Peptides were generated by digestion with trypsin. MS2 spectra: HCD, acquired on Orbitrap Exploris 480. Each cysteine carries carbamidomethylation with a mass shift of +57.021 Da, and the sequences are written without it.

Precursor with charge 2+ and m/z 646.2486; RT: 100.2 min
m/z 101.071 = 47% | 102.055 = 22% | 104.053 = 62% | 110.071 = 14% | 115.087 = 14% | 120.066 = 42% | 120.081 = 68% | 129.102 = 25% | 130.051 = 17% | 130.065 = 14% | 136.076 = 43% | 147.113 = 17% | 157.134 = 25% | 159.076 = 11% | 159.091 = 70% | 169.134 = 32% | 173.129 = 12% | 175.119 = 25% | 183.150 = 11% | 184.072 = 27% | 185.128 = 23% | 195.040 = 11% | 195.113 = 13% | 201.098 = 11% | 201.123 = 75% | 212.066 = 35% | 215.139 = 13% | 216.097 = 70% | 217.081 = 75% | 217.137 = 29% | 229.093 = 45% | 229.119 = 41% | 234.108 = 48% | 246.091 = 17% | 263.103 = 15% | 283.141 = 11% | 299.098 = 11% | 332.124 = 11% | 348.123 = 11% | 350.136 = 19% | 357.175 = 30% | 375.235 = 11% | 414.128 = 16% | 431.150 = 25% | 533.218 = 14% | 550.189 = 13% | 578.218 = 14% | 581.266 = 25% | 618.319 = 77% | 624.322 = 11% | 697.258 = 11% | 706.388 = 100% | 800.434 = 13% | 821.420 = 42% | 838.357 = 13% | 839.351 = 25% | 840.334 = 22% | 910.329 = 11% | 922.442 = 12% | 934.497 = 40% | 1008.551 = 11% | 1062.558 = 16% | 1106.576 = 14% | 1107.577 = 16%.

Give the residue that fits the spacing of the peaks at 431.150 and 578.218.
The difference is 147.068, which corresponds to phenylalanine (F), residue mass 147.068.

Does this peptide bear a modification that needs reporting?
Negative.

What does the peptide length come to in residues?
11 residues.

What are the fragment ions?
y1+ +T (120.066), y2+ +N (234.108), b2+ +NN (229.093), b4+ +SD (431.150), b5+ +F (578.218), y1-H2O+ (102.055), y2-H2O+ (216.097), y2-NH3+ (217.081), y3-NH3+ (348.123), y5-NH3+ (550.189), y6-NH3+ (697.258), b2-NH3+ (212.066), b3-NH3+ (299.098), b4-NH3+ (414.128), b8-NH3+ (910.329), a2+ (201.098), int(SDF-H2O) (332.124), int(SDF) (350.136), imm M (104.053), imm F (120.081)

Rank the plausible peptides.
NNSDFFDSMNT [very strong]
Probably co-isolated: DLQLDPAYLSR, 2+, precursor 645.84. Ions: y1+ (175.119), b2+ (229.119), b3+ (357.175), y3+ (375.235), y6+ (706.388), y8+ (934.497), y9+ (1062.558)